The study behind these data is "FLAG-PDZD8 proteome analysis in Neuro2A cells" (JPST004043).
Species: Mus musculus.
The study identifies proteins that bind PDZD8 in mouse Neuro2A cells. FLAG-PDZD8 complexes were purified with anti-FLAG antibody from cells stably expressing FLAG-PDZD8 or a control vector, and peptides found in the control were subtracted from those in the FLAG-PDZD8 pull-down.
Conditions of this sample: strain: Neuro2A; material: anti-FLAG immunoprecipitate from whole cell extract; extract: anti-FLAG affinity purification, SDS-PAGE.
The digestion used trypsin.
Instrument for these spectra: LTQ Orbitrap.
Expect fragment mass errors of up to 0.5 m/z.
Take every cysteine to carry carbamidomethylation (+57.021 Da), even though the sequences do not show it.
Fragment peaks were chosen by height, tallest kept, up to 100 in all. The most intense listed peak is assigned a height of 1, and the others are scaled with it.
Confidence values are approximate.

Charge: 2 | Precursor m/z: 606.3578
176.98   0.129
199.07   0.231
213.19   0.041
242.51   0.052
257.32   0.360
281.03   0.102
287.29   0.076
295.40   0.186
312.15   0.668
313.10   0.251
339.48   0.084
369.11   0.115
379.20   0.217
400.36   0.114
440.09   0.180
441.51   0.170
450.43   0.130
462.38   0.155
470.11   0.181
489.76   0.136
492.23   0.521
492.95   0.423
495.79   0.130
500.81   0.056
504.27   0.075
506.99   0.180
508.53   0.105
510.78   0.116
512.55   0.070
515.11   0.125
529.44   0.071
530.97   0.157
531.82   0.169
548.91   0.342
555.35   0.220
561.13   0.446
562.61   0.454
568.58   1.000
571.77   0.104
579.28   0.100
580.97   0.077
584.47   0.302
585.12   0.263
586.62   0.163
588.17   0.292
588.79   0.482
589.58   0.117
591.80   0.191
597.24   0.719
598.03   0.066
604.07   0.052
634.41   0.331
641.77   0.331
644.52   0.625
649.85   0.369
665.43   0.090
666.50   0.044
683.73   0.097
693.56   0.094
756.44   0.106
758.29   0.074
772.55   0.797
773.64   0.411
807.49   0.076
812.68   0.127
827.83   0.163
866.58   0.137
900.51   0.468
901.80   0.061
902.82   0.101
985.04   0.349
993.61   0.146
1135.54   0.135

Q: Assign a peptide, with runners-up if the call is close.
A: TPLKKDEKPR
Estimated confidence: 99%
Not ruled out: none

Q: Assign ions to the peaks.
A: 199.07 b2+, 312.15 b3+, 400.36 y3+, 440.09 b4+, 529.44 y4+, 568.58 b5+, 597.24 p-H2O++, 644.52 y5+, 665.43 b6-H2O+, 772.55 y6+, 773.64 y6+ M+1, 812.68 b7+, 900.51 y7+

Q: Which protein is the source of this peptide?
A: Microtubule-associated protein 1B (Map1b, P14873), residues 665 to 674.

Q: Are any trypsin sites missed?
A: Yes; the enzyme missed 2, after K4 and K5.

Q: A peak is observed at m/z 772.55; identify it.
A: The peak at m/z 772.55 is the ion y6+, which here means the last 6 residues (KDEKPR), charge 1+.

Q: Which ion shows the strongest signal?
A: m/z 568.58: b5+, the first 5 residues (TPLKK), charge 1+.